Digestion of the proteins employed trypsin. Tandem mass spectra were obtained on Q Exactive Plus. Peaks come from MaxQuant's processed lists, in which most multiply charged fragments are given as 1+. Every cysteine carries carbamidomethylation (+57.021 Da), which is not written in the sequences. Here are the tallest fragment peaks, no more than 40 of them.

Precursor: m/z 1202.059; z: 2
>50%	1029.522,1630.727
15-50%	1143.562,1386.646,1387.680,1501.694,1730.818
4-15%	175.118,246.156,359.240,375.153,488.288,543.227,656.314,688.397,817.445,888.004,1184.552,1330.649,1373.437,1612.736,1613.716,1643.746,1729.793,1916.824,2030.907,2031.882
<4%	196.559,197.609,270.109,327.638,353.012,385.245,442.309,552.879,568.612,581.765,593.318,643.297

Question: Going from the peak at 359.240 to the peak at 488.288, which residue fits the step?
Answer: The separation is 129.048, consistent with glutamate (E) at residue mass 129.043.

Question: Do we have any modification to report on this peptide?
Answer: No, none to report.

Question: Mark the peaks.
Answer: y1 (175.118), y2 (246.156), y3 (359.240), y4 (488.288), y6 (688.397), y7 (817.445), y9 (1029.522), y10 (1143.562), y12 (1386.646), y13 (1501.694), y14 (1630.727), y15 (1729.793), y17 (2030.907), y14-H2O (1612.736), y14-NH3 (1613.716), b6-H2O (656.314), internal SATD (375.153)

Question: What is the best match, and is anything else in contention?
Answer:
1. LSATDWVEDGWNPDETVELAR (99%)